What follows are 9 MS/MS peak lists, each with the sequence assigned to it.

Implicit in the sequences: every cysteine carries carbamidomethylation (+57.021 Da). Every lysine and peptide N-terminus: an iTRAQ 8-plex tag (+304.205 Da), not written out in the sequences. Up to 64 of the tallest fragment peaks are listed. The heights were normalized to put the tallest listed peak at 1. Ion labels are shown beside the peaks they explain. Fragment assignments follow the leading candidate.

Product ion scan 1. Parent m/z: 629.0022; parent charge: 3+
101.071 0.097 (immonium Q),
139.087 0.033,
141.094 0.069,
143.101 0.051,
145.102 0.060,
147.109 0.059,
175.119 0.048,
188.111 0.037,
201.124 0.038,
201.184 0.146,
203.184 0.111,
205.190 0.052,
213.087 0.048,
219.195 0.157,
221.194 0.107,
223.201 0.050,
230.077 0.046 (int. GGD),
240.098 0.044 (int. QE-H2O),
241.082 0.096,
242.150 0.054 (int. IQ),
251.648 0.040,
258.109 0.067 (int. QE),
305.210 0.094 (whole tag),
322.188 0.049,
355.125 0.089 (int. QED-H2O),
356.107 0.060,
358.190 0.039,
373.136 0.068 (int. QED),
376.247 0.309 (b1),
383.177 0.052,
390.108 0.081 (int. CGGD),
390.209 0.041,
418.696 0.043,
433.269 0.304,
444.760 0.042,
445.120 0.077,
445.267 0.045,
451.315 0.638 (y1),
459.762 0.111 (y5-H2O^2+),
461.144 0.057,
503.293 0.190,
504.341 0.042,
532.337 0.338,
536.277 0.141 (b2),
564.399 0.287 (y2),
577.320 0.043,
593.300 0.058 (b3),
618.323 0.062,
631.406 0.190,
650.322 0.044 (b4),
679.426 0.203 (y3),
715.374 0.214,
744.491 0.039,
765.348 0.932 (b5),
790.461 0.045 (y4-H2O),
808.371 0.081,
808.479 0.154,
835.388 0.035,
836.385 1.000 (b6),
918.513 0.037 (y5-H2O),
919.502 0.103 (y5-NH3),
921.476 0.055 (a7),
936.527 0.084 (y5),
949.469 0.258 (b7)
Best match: ACGGDAIQEDLK, 99%
Matched intensity: 59%

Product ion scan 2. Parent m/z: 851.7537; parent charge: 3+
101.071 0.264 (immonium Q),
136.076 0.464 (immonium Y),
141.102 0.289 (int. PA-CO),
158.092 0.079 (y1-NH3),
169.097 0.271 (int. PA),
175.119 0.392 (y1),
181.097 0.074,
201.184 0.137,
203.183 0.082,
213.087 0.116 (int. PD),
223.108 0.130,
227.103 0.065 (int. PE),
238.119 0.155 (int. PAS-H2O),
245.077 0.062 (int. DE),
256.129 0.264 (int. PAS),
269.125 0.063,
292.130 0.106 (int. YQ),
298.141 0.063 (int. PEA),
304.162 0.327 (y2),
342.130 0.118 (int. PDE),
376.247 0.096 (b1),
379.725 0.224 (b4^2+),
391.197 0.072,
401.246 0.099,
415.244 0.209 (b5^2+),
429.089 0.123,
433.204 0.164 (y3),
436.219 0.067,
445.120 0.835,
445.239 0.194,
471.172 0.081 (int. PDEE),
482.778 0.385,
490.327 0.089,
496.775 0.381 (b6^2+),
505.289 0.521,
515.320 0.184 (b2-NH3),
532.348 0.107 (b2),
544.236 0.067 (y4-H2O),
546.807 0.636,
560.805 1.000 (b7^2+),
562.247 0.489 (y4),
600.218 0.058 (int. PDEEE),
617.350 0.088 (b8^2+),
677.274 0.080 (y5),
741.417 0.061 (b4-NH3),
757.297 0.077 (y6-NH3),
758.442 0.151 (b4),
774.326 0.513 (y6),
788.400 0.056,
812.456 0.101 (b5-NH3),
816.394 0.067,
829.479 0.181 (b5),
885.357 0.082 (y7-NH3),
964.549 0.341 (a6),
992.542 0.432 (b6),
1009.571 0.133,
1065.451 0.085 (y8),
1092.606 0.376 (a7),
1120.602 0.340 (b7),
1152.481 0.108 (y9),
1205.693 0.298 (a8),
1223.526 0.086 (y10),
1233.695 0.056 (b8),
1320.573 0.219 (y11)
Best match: ARPEAYQIPASYQPDEEER, 99%
Matched intensity: 72%

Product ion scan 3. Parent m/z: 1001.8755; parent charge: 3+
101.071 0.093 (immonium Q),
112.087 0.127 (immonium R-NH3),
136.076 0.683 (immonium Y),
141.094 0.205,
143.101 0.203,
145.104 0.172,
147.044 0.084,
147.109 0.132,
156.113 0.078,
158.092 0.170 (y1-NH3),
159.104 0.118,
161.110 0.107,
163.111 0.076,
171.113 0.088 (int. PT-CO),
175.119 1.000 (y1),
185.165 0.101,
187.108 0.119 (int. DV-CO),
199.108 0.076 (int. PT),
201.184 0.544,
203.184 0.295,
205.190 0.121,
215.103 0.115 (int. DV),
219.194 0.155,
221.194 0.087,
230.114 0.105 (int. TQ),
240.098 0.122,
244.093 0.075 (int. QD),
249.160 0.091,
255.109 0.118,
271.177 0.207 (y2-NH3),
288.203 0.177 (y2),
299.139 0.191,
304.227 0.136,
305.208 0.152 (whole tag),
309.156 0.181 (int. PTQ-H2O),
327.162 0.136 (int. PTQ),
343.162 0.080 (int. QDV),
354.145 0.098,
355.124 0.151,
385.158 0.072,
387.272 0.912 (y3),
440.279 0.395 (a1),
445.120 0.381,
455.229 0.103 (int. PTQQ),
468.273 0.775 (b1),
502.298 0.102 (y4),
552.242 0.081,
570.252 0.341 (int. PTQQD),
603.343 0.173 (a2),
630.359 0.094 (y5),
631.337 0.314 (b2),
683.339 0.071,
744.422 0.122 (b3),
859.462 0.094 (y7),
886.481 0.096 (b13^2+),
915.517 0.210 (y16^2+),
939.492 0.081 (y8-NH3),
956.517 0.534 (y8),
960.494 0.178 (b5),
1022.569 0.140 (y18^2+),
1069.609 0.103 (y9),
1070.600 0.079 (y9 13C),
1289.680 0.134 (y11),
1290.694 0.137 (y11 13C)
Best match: YYLTDVDRIATVGYLPTQQDVLR, 99%
Matched intensity: 69%

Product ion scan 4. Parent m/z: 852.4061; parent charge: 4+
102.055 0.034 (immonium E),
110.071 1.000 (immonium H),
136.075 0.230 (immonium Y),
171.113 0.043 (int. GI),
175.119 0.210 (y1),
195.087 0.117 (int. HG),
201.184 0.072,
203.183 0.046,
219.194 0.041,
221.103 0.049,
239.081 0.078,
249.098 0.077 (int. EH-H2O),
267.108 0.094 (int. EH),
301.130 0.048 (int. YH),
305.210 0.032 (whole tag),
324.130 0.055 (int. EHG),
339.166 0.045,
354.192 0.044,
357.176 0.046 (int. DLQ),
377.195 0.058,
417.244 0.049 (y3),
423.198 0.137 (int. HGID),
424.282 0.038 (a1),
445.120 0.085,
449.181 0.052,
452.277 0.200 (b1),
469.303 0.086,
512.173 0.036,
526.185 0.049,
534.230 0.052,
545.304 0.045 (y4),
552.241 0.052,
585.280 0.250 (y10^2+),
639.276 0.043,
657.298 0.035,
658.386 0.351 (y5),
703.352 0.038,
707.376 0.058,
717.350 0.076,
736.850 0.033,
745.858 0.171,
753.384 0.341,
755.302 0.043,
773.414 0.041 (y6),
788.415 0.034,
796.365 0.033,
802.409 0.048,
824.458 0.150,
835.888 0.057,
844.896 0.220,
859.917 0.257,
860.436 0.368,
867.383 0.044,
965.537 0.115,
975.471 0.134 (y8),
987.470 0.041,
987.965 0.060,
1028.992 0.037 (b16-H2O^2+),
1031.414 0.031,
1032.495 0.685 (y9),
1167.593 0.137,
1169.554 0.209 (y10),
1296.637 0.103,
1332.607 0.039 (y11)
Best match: FWEVISDEHGIDPTGSYHGDSDLQLER, 90%
Matched intensity: 55%

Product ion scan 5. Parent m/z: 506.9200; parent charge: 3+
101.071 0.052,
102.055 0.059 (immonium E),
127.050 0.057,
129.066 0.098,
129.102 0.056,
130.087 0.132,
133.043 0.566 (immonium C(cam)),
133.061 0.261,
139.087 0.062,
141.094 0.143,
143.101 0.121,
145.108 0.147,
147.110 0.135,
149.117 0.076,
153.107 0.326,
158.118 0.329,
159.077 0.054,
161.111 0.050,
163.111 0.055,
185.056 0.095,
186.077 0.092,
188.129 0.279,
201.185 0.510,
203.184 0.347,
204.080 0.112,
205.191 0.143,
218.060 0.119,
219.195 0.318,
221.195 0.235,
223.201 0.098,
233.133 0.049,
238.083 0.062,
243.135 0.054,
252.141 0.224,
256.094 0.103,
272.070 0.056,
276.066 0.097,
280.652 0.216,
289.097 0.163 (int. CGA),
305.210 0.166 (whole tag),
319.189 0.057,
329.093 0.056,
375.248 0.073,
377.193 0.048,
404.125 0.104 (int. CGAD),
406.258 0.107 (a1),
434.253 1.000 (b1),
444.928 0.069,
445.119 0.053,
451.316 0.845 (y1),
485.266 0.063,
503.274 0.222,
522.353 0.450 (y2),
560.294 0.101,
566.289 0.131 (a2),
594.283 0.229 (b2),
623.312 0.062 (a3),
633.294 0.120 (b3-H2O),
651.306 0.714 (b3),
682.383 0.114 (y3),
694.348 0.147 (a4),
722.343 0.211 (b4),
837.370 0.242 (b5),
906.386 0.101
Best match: ECGADCAK, 99%
Matched intensity: 47%

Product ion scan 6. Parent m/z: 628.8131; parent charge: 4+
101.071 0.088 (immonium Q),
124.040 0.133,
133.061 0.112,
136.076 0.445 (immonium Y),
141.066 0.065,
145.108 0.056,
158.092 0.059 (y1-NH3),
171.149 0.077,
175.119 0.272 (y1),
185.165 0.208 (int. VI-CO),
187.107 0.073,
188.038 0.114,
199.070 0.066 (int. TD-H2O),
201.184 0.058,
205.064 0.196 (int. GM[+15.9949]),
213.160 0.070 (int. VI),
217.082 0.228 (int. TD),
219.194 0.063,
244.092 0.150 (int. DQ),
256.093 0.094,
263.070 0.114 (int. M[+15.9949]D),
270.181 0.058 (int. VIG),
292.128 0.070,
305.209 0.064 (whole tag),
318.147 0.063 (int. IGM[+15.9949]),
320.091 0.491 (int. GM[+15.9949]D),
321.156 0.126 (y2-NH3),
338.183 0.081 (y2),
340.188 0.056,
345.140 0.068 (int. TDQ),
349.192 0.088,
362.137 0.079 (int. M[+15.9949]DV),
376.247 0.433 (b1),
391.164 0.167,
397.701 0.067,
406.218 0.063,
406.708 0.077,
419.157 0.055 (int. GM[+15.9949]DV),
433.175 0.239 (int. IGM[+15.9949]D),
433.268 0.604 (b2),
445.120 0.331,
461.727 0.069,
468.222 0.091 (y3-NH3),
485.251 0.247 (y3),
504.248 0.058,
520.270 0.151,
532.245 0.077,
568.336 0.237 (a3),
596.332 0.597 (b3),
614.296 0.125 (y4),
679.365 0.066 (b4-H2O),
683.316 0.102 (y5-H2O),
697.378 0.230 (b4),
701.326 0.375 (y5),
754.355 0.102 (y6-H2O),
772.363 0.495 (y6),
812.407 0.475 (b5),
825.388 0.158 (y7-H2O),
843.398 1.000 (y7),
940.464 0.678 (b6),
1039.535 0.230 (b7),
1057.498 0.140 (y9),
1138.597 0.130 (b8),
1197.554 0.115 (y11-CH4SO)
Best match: AGYTDQVVIGM[+15.9949]DVAASEFYR, 99%
Matched intensity: 82%

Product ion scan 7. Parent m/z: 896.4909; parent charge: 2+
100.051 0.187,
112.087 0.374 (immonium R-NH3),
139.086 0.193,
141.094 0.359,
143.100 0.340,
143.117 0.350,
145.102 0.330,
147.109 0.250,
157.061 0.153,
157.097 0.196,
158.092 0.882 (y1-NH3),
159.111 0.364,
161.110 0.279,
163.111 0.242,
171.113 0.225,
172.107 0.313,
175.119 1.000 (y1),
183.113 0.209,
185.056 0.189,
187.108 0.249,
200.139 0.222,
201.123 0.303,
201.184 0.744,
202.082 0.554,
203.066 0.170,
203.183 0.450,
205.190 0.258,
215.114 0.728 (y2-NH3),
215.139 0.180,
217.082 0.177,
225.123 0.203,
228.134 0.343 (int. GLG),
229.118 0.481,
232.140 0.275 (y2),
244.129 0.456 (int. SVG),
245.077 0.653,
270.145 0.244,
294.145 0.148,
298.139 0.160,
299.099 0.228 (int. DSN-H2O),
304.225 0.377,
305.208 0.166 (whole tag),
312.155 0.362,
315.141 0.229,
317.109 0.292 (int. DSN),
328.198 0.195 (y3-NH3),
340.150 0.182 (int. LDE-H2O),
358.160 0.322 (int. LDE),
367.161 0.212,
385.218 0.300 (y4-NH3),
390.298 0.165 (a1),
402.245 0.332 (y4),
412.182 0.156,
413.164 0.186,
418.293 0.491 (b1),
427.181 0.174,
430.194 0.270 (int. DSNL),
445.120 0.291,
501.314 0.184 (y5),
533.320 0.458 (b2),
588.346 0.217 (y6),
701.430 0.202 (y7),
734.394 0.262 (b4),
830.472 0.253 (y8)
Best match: IDSNLDELSVGLGR, 99%
Matched intensity: 43%

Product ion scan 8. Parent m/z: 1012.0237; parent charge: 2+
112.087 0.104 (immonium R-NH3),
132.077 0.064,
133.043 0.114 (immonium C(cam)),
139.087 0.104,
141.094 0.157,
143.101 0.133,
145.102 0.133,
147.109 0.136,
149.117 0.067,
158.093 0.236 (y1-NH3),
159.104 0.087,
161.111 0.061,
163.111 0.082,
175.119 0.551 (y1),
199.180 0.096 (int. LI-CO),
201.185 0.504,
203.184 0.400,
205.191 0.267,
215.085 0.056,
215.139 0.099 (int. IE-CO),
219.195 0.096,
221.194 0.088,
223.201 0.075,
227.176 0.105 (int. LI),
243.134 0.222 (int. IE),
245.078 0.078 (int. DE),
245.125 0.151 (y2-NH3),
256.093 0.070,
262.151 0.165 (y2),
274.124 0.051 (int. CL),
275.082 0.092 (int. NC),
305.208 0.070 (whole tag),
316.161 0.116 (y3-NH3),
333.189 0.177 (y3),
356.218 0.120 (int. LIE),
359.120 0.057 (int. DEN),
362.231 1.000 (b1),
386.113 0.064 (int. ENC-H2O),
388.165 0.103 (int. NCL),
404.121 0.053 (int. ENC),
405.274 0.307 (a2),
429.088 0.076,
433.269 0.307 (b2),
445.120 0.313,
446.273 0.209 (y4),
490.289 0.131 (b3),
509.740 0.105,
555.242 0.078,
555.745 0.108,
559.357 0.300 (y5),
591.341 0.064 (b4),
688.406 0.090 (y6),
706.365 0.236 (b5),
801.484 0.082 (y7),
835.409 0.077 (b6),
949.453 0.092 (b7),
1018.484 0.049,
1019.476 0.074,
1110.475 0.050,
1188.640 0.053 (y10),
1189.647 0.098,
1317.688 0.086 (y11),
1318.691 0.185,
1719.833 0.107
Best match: GAGTDENCLIEILASR, 99%
Matched intensity: 61%

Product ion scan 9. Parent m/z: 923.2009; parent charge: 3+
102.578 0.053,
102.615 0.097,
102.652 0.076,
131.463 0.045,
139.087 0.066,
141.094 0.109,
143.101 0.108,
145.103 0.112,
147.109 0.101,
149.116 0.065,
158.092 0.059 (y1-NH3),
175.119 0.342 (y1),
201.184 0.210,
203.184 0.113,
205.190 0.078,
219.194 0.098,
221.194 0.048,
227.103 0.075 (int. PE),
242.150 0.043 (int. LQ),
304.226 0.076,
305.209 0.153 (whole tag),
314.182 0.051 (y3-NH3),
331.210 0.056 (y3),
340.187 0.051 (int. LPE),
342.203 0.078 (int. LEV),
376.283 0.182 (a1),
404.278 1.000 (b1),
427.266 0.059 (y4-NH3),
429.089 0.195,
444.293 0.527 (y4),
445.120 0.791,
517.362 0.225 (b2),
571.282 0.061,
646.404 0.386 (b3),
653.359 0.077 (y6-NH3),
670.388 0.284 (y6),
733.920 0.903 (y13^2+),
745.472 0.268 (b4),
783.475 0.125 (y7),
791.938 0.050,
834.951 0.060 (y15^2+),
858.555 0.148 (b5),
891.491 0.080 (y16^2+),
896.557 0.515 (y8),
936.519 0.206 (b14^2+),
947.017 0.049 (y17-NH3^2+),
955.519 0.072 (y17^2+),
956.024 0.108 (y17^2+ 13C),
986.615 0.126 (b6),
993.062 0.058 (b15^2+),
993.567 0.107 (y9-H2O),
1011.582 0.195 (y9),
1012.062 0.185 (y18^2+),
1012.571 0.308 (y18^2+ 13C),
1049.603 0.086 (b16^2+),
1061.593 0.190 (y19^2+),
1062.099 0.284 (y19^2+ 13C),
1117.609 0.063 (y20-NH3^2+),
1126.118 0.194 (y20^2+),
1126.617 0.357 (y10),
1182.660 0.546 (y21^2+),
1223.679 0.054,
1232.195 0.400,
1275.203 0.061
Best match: VLEVLQLSDALRDDILPELGVR, 99%
Matched intensity: 74%

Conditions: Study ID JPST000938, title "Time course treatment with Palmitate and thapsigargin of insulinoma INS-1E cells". Derived from Rattus rattus. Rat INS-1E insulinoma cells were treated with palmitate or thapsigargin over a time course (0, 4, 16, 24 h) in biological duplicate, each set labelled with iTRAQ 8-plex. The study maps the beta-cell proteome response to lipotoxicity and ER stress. Protein cleavage by trypsin. Fragment spectra were generated by HCD and measured on LTQ Orbitrap Velos.